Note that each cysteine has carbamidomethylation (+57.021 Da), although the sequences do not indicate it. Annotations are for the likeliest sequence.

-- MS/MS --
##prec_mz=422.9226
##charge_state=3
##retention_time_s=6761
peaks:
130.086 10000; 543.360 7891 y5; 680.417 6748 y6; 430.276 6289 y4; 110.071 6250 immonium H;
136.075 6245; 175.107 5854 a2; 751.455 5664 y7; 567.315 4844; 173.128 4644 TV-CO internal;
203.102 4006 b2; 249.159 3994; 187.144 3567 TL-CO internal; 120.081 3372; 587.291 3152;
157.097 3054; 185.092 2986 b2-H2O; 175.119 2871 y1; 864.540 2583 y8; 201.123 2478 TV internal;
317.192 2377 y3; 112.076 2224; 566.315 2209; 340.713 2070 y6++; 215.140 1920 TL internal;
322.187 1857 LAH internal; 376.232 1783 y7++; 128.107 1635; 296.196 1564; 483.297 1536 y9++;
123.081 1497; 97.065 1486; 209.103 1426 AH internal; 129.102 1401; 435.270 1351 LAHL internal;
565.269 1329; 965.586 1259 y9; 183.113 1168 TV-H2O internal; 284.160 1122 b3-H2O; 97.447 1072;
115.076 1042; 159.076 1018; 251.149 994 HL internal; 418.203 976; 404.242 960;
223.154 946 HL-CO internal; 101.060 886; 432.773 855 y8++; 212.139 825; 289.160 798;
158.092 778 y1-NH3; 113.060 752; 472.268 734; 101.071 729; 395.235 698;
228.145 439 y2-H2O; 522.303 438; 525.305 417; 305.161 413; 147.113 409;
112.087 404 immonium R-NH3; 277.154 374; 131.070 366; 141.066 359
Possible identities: {"TTVTLAHLLAAR": "very high, 99%"}
Mods: none | Chemical formula: C56H99N17O16 | Calculated monoisotopic mass: 1265.7456 Da | Mass error: +0.3 ppm | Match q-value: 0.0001 | Protein match: Protein FAM98B (Fam98b, Q80VD1) | Protein positions: 264-275 | Taxon: Mus musculus | Neutral mass: 1265.746 Da | Order not fixed by the main ion series: none

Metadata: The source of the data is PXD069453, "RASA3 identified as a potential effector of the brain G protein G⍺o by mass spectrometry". The sample was obtained from Mus musculus. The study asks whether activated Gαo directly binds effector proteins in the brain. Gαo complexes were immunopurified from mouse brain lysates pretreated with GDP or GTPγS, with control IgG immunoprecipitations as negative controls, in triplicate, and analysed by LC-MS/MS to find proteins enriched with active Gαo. The enzyme used for digestion was trypsin. For these measurements the instrument was Q Exactive Plus and fragmentation was done by HCD.